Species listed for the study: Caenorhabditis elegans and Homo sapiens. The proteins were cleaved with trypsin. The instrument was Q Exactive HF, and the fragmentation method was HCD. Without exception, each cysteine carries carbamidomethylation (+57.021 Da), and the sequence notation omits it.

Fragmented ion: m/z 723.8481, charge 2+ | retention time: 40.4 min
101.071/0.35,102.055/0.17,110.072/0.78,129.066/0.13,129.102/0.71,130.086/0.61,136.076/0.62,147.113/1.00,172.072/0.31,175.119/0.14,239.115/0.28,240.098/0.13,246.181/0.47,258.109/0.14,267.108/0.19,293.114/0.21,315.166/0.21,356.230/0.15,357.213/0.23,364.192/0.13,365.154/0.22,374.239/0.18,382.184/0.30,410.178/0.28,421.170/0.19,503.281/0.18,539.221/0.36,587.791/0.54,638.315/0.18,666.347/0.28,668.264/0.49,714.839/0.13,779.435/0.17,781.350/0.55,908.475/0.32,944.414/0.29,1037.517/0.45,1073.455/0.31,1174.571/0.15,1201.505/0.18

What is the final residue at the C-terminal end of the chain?
Lysine, written K.

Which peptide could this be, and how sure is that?
GNTHEEIYEQVK
Certainty: 99%
Competing matches: none

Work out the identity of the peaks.
147.113  y1+
246.181  y2+
374.239  y3+
503.281  y4+
666.347  y5+
779.435  y6+
908.475  y7+
1037.517  y8+
1174.571  y9+
587.791  y9++
638.315  y10++
172.072  b2+
410.178  b4+
539.221  b5+
668.264  b6+
781.350  b7+
944.414  b8+
1073.455  b9+
1201.505  b10+
129.102  y1-H2O+
130.086  y1-NH3+
356.230  y3-H2O+
357.213  y3-NH3+
382.184  a4+
714.839  prec-H2O++
239.115  TH internal
240.098  EQ-H2O internal
258.109  EQ internal
267.108  HE internal
293.114  YE internal
421.170  YEQ internal
101.071  Imm-Q
102.055  Imm-E
110.072  Imm-H
136.076  Imm-Y

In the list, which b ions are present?
b2, b4, b5, b6, b7, b8, b9 and b10.